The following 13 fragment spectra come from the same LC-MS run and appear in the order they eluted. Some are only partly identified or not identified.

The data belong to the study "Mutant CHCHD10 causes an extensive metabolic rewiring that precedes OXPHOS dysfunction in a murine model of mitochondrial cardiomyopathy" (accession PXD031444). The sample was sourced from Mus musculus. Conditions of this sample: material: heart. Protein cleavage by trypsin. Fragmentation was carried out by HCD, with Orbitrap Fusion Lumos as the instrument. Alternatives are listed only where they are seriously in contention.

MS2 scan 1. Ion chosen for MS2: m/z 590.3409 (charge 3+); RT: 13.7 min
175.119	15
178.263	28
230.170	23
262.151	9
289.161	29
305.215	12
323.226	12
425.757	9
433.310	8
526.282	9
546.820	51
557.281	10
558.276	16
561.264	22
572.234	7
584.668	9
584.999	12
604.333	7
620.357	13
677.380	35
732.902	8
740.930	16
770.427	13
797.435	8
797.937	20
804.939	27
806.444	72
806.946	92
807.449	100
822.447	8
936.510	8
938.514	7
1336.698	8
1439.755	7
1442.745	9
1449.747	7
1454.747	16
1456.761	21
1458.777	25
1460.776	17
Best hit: K[TMTpro]EDIEK[TMTpro]ENR - possible, 60% / [TMTpro]-KEDIEK[TMTpro]ENR - unlikely, 35%
Identified fragments (best match):
175.119	y1
289.161	y2
305.215	whole tag
425.757	y4++
546.820	y6++
584.668	prec-NH3+++
584.999	prec-NH3+++ iso1
604.333	y7++
677.380	b3
740.930	b7++
1336.698	y8

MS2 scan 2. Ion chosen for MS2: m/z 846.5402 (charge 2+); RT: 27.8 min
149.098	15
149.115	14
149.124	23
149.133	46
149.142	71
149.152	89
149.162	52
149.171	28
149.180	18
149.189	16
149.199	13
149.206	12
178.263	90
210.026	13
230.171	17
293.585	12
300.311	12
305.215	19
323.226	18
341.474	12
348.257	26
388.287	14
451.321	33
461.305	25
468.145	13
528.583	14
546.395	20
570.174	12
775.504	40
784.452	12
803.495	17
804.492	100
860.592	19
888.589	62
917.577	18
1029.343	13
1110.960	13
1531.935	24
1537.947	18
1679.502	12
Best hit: LK[TMTpro]TQLPQQK[TMTpro] - confident, 98%
Mass error: +4.0 ppm
Identified fragments:
305.215	whole tag
451.321	y1
546.395	b2
775.504	b4
804.492	y4
860.592	a5
888.589	b5
917.577	y5

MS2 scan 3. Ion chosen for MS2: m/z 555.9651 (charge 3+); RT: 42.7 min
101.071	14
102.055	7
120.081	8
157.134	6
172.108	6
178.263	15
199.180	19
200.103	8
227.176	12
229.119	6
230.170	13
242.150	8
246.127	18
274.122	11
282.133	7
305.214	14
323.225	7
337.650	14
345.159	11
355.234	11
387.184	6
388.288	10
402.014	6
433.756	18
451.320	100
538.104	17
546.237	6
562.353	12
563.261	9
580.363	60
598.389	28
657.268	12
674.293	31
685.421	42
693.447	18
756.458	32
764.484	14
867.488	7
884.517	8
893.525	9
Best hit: C[Carbamidomethyl]IASNQVEALEK[TMTpro] - confident, 99%
Mass error: +0.4 ppm
Identified fragments:
101.071	Imm-Q
102.055	Imm-E
229.119	VE internal
246.127	a2
274.122	b2
305.214	whole tag
345.159	b3
451.320	y1
546.237	b5
562.353	y2-H2O
580.363	y2
657.268	b6-NH3
674.293	b6
693.447	y3
764.484	y4
893.525	y5

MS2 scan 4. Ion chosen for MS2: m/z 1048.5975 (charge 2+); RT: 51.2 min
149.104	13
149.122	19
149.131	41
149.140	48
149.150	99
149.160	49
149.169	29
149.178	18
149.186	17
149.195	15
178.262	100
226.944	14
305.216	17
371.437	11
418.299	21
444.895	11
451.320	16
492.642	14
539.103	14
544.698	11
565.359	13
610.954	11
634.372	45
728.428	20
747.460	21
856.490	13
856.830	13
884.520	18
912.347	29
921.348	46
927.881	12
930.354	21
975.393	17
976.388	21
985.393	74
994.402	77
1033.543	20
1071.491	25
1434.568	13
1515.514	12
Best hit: [TMTpro]-LTDIHGNALQYNK[TMTpro] isolated at M+1 - confident, 99%
Identified fragments:
305.216	whole tag
418.299	b1
451.320	y1
565.359	y2
634.372	b3
728.428	y3
747.460	b4
856.490	y4
884.520	b5

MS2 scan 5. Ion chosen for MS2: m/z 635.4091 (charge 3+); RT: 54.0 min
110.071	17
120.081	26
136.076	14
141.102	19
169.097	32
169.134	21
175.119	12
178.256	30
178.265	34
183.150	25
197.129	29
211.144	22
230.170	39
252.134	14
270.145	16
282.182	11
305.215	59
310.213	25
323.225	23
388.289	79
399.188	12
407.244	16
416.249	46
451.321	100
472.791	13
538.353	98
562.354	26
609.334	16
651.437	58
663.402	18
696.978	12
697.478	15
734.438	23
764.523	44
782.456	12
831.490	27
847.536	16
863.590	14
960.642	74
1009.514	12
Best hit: LPATEK[TMTpro]PVLLSK[TMTpro] - confident, 99%
Mass error: +2.7 ppm
Identified fragments:
141.102	PA-CO internal
169.097	PA internal
169.134	PV-CO internal
183.150	a2
197.129	PV internal
211.144	b2
252.134	PAT-H2O internal
270.145	PAT internal
282.182	b3
305.215	whole tag
310.213	PVL internal
399.188	PATE internal
451.321	y1
472.791	b6++
538.353	y2
562.354	EK[TMTpro] internal
651.437	y3
663.402	TEK[TMTpro] internal
696.978	y7++
697.478	y7++ iso1
734.438	ATEK[TMTpro] internal
764.523	y4
831.490	PATEK[TMTpro] internal
847.536	y10++
863.590	y5
960.642	y6

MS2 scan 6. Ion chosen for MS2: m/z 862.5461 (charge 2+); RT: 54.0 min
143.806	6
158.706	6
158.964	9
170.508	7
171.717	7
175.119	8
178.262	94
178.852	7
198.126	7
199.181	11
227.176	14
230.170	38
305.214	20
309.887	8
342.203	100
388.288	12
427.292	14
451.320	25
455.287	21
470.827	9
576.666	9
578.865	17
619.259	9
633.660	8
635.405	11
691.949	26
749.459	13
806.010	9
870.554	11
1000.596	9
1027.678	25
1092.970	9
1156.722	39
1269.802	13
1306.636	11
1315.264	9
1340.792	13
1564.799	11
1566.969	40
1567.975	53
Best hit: ILDLIESGK[TMTpro]K[TMTpro] - confident, 99%
Mass error: +2.1 ppm
Identified fragments:
199.181	a2
227.176	b2
305.214	whole tag
342.203	b3
427.292	a4
451.320	y1
455.287	b4
578.865	y5++
635.405	y6++
691.949	y7++
749.459	y8++
806.010	y9++
1027.678	y4
1156.722	y5
1269.802	y6

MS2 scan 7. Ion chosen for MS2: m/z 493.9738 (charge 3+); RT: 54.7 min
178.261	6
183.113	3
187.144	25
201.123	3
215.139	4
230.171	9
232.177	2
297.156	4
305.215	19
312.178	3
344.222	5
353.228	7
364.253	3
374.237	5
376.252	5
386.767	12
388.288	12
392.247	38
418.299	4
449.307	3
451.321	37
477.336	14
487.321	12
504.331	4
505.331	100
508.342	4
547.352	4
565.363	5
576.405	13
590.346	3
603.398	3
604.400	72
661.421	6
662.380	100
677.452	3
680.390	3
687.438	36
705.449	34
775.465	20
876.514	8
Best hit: [TMTpro]-SLVTLD[Dehydrated]GGK[TMTpro] - probable, 90%
Mass error: +2.8 ppm
Identified fragments:
183.113	VT-H2O internal
187.144	TL-CO internal
201.123	VT internal
215.139	TL internal
305.215	whole tag
364.253	a1
392.247	b1
451.321	y1
477.336	a2
487.321	b2-H2O
505.331	b2
508.342	y2
547.352	y3-H2O
565.363	y3
576.405	a3
604.400	b3
662.380	y4
677.452	a4
687.438	b4-H2O
705.449	b4
775.465	y5
876.514	y6

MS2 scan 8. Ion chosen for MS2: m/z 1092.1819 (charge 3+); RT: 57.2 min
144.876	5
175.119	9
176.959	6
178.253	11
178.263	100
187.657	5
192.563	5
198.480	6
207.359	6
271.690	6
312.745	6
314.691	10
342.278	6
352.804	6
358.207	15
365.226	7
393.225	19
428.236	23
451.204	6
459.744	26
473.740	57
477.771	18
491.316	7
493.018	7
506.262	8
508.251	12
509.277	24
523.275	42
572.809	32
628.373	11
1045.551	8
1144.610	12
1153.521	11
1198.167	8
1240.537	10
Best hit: [TMTpro]-VSHSAC[Carbamidomethyl]VVVSGTESEAESSSGGELDDAFR isolated at M+1 - probable, 90%
Identified fragments:
175.119	y1
314.691	b3++
358.207	b4++
393.225	y3
473.740	b6++
491.316	b2
508.251	y4
523.275	b7++
572.809	b8++
628.373	b3
1045.551	b7
1144.610	b8
1153.521	y11
1240.537	y12

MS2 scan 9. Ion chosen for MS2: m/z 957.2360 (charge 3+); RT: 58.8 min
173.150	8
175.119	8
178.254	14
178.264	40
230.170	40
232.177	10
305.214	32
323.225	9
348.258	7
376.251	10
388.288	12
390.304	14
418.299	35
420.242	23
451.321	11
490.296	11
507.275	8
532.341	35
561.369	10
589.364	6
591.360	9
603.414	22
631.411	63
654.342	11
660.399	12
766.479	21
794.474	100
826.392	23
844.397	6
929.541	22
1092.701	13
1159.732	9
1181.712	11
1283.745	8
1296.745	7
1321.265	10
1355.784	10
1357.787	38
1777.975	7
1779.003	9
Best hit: [TMTpro]-ANVAK[TMTpro]PGLVDDFEK[TMTpro]K[TMTpro] + a sodium ion in place of a proton (+21.982 Da) (site open) - probable, 90%
Identified fragments:
305.214	whole tag
348.258	a1
376.251	b1
451.321	y1
490.296	b2
561.369	a3
589.364	b3
591.360	y4++
660.399	b4
1092.701	b5
1181.712	y4
1296.745	y5
1777.975	y10

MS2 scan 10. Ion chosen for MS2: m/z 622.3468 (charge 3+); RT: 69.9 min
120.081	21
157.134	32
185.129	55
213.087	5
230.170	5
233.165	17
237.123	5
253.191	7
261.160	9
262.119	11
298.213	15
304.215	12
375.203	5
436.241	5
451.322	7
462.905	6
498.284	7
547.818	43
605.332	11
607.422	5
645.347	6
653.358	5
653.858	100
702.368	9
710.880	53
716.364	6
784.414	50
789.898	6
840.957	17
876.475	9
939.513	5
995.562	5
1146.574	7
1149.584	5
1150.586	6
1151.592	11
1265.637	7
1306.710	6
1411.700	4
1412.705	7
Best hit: LALFNPDVSWDRK[TMTpro] - confident, 99%
Mass error: +1.0 ppm
Identified fragments:
120.081	Imm-F
157.134	a2
185.129	b2
213.087	PD internal
233.165	LF-CO internal
261.160	LF internal
262.119	FN internal
298.213	b3
304.215	y2++
375.203	LFN internal
451.322	y1
498.284	y5++
547.818	y6++
605.332	y7++
607.422	y2
645.347	y8-NH3++
653.858	y8++
702.368	y9-NH3++
710.880	y9++
784.414	y10++
840.957	y11++
876.475	y12++
995.562	y5
1306.710	y8

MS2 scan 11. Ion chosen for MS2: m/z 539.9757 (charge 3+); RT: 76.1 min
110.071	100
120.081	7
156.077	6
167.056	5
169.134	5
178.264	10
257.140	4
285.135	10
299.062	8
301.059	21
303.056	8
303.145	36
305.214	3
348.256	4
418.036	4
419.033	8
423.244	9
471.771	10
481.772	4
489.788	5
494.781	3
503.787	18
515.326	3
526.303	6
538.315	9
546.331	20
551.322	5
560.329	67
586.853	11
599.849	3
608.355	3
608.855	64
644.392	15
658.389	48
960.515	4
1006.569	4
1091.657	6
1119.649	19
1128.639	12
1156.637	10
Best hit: [TMTpro]-ARPEFTLPVHF - possible, 40%
Identified fragments:
110.071	Imm-H
120.081	Imm-F
285.135	y2-H2O
303.145	y2
305.214	whole tag
348.256	a1
494.781	b6-H2O++
503.787	b6++
515.326	b2-NH3
551.322	b7-H2O++
560.329	b7++
599.849	b8-H2O++
608.855	b8++
658.389	b9++
1006.569	b6
1091.657	a7
1119.649	b7

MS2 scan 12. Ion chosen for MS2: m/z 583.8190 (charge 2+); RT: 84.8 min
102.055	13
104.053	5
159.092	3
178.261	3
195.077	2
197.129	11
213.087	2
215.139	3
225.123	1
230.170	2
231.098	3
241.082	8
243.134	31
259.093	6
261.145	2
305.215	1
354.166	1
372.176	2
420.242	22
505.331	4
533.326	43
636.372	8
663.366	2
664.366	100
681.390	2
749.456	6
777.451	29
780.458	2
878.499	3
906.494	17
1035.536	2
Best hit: [TMTpro]-DIMIEEL - confident, 98%
Mass error: +0.8 ppm
Identified fragments:
102.055	Imm-E
104.053	Imm-M
231.098	EE-CO internal
241.082	EE-H2O internal
243.134	y2-H2O
259.093	EE internal
261.145	y2
305.215	whole tag
372.176	y3-H2O
420.242	b1
505.331	a2
533.326	b2
636.372	a3
664.366	b3
749.456	a4
777.451	b4
878.499	a5
906.494	b5
1035.536	b6

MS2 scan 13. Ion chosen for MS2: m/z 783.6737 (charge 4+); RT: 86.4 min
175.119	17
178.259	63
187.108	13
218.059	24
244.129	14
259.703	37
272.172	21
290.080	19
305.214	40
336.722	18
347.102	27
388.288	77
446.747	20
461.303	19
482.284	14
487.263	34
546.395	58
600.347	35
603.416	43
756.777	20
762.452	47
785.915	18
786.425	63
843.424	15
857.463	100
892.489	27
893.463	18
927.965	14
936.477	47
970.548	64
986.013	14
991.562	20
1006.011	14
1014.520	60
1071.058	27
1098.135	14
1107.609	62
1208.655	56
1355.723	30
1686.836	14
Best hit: K[TMTpro]LGC[Carbamidomethyl]EVLGVSVDSQFTHLAWINTPR - confident, 99%
Mass error: +3.1 ppm
Identified fragments:
175.119	y1
187.108	VS internal
218.059	GC[Carbamidomethyl] internal
244.129	GVS internal
272.172	y2
290.080	C[Carbamidomethyl]E internal
305.214	whole tag
347.102	GC[Carbamidomethyl]E internal
446.747	b5++
487.263	y4
546.395	b2
600.347	y5
603.416	b3
785.915	y13++
786.425	y6
843.424	y14++
857.463	y7
892.489	b5
927.965	y16-NH3++
936.477	y16++
970.548	y8
986.013	y17++
991.562	b6
1006.011	y18-NH3++
1014.520	y18++
1071.058	y19++
1107.609	y9
1208.655	y10
1355.723	y11